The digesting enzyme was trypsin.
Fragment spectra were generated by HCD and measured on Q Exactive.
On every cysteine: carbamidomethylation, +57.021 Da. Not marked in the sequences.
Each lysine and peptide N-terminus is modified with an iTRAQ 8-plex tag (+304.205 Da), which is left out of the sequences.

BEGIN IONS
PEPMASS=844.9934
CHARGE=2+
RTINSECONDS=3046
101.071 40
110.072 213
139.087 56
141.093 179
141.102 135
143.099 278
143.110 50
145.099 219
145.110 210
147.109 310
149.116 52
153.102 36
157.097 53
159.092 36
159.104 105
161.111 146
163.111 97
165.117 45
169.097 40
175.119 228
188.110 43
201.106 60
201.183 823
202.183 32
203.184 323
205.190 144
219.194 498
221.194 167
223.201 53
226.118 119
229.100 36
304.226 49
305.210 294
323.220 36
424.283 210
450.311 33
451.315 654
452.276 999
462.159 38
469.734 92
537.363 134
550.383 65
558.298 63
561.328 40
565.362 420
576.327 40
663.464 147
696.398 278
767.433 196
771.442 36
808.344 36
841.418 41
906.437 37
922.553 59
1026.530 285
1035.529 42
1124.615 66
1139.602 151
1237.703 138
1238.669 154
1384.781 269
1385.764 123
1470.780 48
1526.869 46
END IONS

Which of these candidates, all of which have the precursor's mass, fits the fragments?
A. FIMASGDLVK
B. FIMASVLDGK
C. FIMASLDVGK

A: FIMASGDLVK.

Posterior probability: 0.99
Labelled peaks: {"intact tag": 305.21, "a1": 424.28, "y1": 451.32, "b1": 452.28, "a2": 537.36, "y2": 550.38, "b2": 565.36, "y3": 663.46, "b3": 696.40, "b4": 767.43, "y6": 922.55, "b7": 1026.53, "y8": 1124.62, "b8": 1139.60, "y9": 1237.70, "b9": 1238.67}